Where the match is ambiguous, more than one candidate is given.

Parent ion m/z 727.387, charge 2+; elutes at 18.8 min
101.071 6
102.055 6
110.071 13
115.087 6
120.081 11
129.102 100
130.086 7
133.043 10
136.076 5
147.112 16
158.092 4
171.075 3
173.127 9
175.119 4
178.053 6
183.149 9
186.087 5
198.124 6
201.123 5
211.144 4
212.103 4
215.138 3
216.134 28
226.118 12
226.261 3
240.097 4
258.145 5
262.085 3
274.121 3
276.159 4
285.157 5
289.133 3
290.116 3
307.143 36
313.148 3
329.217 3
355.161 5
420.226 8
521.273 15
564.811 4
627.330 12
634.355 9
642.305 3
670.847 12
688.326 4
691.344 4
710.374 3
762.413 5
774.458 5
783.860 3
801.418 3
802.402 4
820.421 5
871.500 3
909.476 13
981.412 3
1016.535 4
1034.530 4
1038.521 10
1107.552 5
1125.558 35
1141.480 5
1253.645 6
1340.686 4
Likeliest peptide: ISKSEFQITIC[Carbamidomethyl]K, 0.99
Mods: carbamidomethylation on C11
Intensity explained: 73%
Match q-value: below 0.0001
Stretches of unproven order: none
Fragment ions: 101.07 immonium Q, 102.06 immonium E, 120.08 immonium F, 129.10 y1-18, 130.09 y1-17, 133.04 immonium C(cam), 147.11 y1, 173.13 a2, 198.12 internal SK-18, 201.12 b2, 215.14 internal IT, 216.13 internal SK, 274.12 internal IC[Carbamidomethyl], 289.13 y2-18, 290.12 y2-17, 307.14 y2, 329.22 b3, 420.23 y3, 521.27 y4, 627.33 y10^2+, 634.36 y5, 670.85 y11^2+, 762.41 y6, 802.40 b7-18, 820.42 b7, 909.48 y7, 1016.54 b9-18, 1038.52 y8, 1107.55 y9-18, 1125.56 y9, 1253.65 y10, 1340.69 y11

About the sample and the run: Digest: trypsin. Measurements were performed with Orbitrap Exploris 480 as the instrument.